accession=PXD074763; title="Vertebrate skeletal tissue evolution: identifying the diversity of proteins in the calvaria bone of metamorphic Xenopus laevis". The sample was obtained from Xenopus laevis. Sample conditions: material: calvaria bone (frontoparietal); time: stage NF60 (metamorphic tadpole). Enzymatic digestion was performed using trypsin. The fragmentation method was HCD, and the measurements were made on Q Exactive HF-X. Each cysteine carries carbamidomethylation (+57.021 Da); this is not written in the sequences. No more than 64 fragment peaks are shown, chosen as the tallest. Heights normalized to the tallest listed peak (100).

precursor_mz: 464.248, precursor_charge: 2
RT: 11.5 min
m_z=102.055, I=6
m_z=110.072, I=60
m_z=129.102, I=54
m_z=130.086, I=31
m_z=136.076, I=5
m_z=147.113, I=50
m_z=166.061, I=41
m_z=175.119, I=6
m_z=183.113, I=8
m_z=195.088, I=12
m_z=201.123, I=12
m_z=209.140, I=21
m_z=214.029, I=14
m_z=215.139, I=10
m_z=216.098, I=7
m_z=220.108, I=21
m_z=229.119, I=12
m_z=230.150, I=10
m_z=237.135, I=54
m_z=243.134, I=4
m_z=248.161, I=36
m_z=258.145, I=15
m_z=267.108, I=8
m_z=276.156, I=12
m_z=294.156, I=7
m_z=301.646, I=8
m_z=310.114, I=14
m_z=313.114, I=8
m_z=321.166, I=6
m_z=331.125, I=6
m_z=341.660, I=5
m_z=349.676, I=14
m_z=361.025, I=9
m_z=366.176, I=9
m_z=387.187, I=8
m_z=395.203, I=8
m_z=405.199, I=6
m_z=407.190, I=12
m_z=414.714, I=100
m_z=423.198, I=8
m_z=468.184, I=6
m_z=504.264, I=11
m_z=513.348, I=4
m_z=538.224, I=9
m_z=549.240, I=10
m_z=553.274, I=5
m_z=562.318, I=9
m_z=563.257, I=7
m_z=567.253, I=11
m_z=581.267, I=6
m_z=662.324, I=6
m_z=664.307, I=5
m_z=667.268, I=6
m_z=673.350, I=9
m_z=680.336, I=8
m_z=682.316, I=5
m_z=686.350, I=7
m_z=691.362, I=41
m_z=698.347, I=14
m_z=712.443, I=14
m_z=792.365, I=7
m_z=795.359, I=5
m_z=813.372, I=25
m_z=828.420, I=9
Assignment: VHENSITK
Probability correct: 99%
Chemical formula: C39H66N12O14 | Bonds covered: 6 of 7
Explained peaks: immonium E 102.06, immonium H 110.07, y1-H2O 129.10, y1-NH3 130.09, y1 147.11, internal-SI-H2O 183.11, internal-SI 201.12, a2 209.14, internal-IT 215.14, y2-H2O 230.15, b2 237.14, y2 248.16, internal-HE 267.11, internal-ENS-H2O 313.11, internal-ENS 331.13, b3 366.18, y7++ 414.71, internal-HENS 468.18, b5-H2O 549.24, y5 562.32, b5 567.25, b6-H2O 662.32, y6-H2O 673.35, b6 680.34, y6 691.36, y7 828.42